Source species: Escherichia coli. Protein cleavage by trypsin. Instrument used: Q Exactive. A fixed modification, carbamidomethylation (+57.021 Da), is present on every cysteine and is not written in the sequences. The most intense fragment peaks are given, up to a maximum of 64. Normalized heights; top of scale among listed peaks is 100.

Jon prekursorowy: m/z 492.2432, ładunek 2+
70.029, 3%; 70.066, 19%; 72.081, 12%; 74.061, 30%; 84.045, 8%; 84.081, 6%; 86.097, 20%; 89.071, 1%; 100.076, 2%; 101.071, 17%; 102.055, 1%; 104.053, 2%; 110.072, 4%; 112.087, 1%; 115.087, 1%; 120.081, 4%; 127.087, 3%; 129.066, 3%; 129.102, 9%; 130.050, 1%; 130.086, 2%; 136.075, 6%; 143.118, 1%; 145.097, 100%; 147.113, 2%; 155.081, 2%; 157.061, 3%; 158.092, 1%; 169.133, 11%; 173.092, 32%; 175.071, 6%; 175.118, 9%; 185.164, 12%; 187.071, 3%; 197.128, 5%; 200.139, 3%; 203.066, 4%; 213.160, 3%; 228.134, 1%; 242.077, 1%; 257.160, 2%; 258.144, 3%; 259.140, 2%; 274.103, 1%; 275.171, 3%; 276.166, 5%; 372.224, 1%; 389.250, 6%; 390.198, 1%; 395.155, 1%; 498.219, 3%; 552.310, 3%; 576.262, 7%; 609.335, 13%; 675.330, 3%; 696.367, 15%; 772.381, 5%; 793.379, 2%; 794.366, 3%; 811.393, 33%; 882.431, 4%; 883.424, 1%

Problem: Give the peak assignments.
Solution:
ion	m/z
a2	145.097
y7	811.393
b2	173.092
a1	74.061
immonium L/I	86.097
y6	696.367
y5	609.335
y1	175.118
immonium Y	136.075
y3	389.250
internal N[Deamidated]S-CO	175.071
y2	276.166
internal N[Deamidated]S	203.066
y8	882.431
internal AN[Deamidated]	187.071
y4	552.310
y7-NH3	794.366
y2-NH3	259.140
y7-H2O	793.379
b2-H2O	155.081
y3-NH3	372.224
y1-NH3	158.092
immonium R-NH3	112.087
internal AN[Deamidated]S	274.103

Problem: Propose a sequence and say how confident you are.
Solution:
  TAN[Deamidated]SGYLTR (prob. 0.99)

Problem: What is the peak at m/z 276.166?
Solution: m/z 276.166 is y2: the last 2 residues (TR), charge 1+.

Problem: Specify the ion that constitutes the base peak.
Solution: m/z 145.097: a2, the first 2 residues (TA), charge 1+, minus CO.